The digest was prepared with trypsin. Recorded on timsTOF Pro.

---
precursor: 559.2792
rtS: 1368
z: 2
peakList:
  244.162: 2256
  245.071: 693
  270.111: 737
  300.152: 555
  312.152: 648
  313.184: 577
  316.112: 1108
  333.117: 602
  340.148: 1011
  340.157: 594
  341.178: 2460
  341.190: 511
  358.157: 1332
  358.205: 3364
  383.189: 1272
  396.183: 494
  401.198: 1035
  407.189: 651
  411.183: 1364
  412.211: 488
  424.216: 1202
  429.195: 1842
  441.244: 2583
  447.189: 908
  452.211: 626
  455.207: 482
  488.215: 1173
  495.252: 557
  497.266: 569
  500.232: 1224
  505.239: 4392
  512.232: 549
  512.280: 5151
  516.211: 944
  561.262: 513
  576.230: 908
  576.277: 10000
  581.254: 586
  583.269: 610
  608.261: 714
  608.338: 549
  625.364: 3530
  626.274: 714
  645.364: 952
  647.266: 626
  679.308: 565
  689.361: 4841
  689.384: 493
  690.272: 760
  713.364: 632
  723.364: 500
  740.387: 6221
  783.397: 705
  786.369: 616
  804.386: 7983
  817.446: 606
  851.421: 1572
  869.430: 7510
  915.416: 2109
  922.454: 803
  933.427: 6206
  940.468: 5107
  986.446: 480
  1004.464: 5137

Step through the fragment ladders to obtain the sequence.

The precursor ion (m/z 559.2792, charge 2+) has a neutral mass of 1116.544 Da.

y ladder, read from the C-terminal end, beginning with water plus a proton (19.018):
y2 244.162: +225.144 = a gap that fits K + P (order open)
y3 358.205: +114.043 = N
y4 505.239: +147.034 = M(+15.99)
y5 576.277: +71.038 = A
y6 689.361: +113.084 = L/I
y7 804.386: +115.025 = D
y8 933.427: +129.041 = E
y9 1004.464: +71.037 = A
Final y -> MH+: 113.09 = L/I

Result: LAEDLAM[Oxidation]N(225.144 Da), incomplete where a mass is shown. Mass does not tell L from I, so L stands for either.

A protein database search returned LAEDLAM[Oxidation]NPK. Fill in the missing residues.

- PK: calculated 225.148, observed 225.144
Total: 1116.549 Da calculated, 1116.544 Da from the precursor.

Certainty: 0.99
Peak assignments: [(244.162, "y(2)"), (300.152, "int(DLA)"), (316.112, "int(AED)"), (340.148, "int(EDL-H2O)"), (341.178, "y(3)-NH3"), (358.157, "int(EDL)"), (358.205, "y(3)"), (401.198, "a(4)"), (411.183, "b(4)-H2O"), (429.195, "b(4)"), (441.244, "y(4)-CH4SO"), (447.189, "int(DLAM[Oxidation])"), (488.215, "y(4)-NH3"), (505.239, "y(4)"), (512.280, "y(5)-CH4SO"), (576.277, "y(5)"), (625.364, "y(6)-CH4SO"), (689.361, "y(6)"), (740.387, "y(7)-CH4SO"), (786.369, "y(7)-H2O"), (804.386, "y(7)"), (869.430, "y(8)-CH4SO"), (915.416, "y(8)-H2O"), (933.427, "y(8)"), (940.468, "y(9)-CH4SO"), (986.446, "y(9)-H2O"), (1004.464, "y(9)")]